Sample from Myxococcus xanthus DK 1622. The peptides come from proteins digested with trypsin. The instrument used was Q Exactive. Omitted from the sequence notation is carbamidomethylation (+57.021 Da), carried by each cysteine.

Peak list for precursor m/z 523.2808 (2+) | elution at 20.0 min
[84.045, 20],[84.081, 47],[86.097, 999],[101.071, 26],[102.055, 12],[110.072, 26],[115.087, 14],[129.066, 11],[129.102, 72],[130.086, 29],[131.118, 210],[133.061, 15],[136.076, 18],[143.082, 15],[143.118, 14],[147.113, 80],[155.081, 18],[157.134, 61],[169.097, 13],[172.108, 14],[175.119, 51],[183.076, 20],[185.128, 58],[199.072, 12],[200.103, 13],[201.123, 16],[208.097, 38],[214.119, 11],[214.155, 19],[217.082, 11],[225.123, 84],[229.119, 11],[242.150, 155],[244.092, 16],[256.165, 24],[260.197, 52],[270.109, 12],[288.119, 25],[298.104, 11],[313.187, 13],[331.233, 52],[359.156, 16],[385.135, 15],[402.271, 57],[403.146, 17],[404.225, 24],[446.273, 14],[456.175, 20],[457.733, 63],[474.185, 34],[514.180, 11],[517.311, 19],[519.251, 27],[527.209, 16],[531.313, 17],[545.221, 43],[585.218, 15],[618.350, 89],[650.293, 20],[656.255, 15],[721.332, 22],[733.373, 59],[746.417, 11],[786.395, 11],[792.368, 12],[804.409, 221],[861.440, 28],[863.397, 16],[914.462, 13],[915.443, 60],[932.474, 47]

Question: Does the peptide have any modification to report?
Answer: No, none to report.

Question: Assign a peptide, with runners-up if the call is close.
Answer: IQADSEAALK
Posterior probability: 0.99

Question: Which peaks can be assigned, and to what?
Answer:
ion	m/z
y1	147.113
y2	260.197
y3	331.233
y4	402.271
y5	531.313
y6	618.350
y7	733.373
y8	804.409
y9	932.474
b2	242.150
b3	313.187
y1-H2O	129.102
y1-NH3	130.086
y8-H2O	786.395
y9-H2O	914.462
y9-NH3	915.443
y9-H2O++	457.733
b2-NH3	225.123
a2	214.155
AA-CO internal	115.087
AA internal	143.082
AL-CO internal	157.134
QA-CO internal	172.108
AL internal	185.128
SE-H2O internal	199.072
QA internal	200.103
SE internal	217.082
AAL internal	256.165
SEA-H2O internal	270.109
SEA internal	288.119
SEAA internal	359.156
ADSE internal	403.146
imm(E-H2O)	84.045
imm(K-NH3)	84.081
imm(L/I)	86.097
imm(Q)	101.071
imm(E)	102.055

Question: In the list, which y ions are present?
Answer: y1, y2, y3, y4, y5, y6, y7, y8 and y9.

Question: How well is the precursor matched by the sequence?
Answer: The expected m/z is 523.2798, making the error +1.8 ppm.